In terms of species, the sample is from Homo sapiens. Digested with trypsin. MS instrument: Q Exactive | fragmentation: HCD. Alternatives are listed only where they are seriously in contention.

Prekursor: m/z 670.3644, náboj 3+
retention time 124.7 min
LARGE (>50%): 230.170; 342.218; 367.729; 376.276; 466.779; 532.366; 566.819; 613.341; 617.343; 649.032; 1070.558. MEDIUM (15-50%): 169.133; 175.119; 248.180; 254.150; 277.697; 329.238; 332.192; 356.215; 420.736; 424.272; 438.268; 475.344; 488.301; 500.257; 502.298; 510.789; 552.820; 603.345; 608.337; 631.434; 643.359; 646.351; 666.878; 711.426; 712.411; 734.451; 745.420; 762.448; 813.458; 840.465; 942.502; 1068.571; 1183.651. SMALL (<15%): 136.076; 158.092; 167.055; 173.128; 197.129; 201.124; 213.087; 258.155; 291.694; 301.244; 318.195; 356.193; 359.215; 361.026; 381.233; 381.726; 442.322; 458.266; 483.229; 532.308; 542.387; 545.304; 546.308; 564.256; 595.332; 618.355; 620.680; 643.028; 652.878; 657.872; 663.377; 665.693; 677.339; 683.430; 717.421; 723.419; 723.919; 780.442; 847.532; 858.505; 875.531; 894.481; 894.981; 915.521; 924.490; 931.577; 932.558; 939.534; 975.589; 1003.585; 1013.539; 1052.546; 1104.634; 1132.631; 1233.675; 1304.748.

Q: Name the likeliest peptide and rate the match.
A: (tmt)-RYNVLGAETVLNQM(ox)R (firm, 99%)

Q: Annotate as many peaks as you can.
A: 566.819 b8²⁺; 649.032 prec-CH4SO³⁺; 613.341 y5-CH4SO; 1070.558 y10-CH4SO; 617.343 b9²⁺; 230.170 whole tag; 466.779 b6²⁺; 813.458 y7-CH4SO; 608.337 b9-H2O²⁺; 500.257 y4-CH4SO; 712.411 y6-CH4SO; 646.351 b3-NH3; 745.420 b4-NH3; 332.192 b3²⁺; 175.119 y1; 502.298 b7²⁺; 438.268 b5²⁺; 734.451 a4; 942.502 y8-CH4SO; 666.878 b10²⁺; 762.448 b4; 677.339 y5; 381.726 b4²⁺; 975.589 a7; 657.872 b10-H2O²⁺; 932.558 b6; 564.256 y4; 158.092 y1-NH3; 663.377 b3; 1013.539 y9-CH4SO; 780.442 b12²⁺; 915.521 b6-NH3; 356.193 internal LNQ; 858.505 b5-NH3; 1104.634 a8; 1132.631 b8; 875.531 b5; 1003.585 b7; 136.076 imm. Y; 847.532 a5; 458.266 b6-NH3²⁺; 723.919 b11²⁺ iso1; 723.419 b11²⁺; 532.308 b2-NH3; 1233.675 b9; 258.155 y2-CH4SO

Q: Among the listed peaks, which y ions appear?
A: y1, y4 and y5.

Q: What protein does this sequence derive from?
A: Heterogeneous nuclear ribonucleoprotein U-like protein 2 (HNRNPUL2, Q1KMD3), residues 480 to 494.

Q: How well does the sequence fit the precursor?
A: A theoretical m/z of 670.3648 puts the error at -0.7 ppm.